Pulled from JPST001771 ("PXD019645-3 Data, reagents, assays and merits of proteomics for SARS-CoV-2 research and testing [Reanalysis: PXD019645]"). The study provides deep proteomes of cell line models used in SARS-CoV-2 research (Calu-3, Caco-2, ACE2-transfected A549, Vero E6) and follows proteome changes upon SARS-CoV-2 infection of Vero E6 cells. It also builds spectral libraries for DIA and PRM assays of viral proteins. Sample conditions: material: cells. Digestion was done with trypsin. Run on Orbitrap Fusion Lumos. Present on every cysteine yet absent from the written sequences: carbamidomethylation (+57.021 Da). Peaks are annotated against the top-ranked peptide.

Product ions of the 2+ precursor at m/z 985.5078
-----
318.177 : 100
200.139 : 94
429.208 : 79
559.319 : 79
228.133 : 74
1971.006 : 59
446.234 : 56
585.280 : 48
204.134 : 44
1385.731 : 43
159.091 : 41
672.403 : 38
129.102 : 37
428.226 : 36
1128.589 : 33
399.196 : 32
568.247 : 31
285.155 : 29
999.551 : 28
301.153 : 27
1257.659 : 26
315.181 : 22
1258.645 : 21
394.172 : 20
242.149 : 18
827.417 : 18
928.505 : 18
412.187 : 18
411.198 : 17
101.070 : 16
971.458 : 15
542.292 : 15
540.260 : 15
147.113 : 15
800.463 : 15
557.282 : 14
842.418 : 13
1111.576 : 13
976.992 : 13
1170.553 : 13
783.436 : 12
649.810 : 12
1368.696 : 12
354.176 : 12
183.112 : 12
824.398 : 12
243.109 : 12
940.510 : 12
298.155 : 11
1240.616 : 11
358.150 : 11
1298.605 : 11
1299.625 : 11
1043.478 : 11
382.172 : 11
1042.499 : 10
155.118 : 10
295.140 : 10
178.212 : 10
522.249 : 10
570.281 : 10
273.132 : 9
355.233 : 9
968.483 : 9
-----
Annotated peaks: y1 +K at 147.113, y2 +G at 204.134, y3 +N at 318.177, y4 +Q at 446.234, y5 +L at 559.319, y6 +L at 672.403, y7 +Q at 800.463, y9 +AQ at 999.551, y10 +E at 1128.589, y11 +E at 1257.659, y12 +K at 1385.731, b2 +NL at 228.133, b3 +G at 285.155, b4 +N at 399.196, b5 +W at 585.280, b7 +KE at 842.418, b8 +E at 971.458, b9 +A at 1042.499, b10 +Q at 1170.553, b11 +Q at 1298.605, b11²⁺ at 649.810, y1-H2O at 129.102, y3-NH3 at 301.153, y4-H2O at 428.226, y4-NH3 at 429.208, y5-NH3 at 542.292, y7-NH3 at 783.436, y10-NH3 at 1111.576, y11-NH3 at 1240.616, y12-NH3 at 1368.696, b4-NH3 at 382.172, b5-NH3 at 568.247, b7-H2O at 824.398, a2 at 200.139, a5 at 557.282, parent-NH3²⁺ at 976.992, internal QL at 242.149, internal QN at 243.109, internal WK at 315.181, internal QLL at 355.233, internal GNW at 358.150, Imm-Q at 101.070, Imm-W at 159.091
Hits:
  NLGNWKEEAQQLLQNGK, probability 0.99
Mods: none
Elemental formula: C85H136N26O28
Error: -0.4 ppm
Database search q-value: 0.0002
Precursor neutral mass: 1969.001 Da
Order not fixed by the main ion series: N1-L2